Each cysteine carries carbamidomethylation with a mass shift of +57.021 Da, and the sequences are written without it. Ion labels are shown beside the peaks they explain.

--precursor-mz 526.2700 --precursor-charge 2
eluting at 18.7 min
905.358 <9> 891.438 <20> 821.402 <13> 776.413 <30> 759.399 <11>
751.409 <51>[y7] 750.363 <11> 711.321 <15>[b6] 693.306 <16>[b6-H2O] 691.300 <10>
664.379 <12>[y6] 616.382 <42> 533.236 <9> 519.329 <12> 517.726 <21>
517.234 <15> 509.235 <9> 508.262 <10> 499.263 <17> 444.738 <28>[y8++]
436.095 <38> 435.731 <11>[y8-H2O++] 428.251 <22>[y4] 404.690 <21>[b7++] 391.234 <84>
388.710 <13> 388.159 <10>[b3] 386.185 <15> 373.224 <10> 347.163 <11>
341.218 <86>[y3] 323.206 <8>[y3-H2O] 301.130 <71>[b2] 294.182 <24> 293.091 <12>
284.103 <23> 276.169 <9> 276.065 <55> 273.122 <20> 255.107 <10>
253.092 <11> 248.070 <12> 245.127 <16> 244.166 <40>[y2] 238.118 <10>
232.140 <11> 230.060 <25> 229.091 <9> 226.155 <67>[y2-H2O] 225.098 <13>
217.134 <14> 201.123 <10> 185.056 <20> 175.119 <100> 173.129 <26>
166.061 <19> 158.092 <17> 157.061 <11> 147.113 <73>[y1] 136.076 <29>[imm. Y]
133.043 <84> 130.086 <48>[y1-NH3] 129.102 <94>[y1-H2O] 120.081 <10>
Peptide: YHSHVSPPK
Match probability: 0.99
Other contenders: none found
Mods: none; Chemical formula: C48H70N14O13; Precursor mass error: +0.7 ppm; Cleavages seen: 7 of 8; Species: Dicentrarchus labrax; Stretches of unproven order: H4-V5

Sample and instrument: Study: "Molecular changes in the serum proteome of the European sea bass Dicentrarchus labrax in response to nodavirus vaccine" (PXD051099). The analysed material came from Dicentrarchus labrax. Experimental condition: material: blood serum. The digestion used trypsin. Spectrometer: Orbitrap Exploris 480.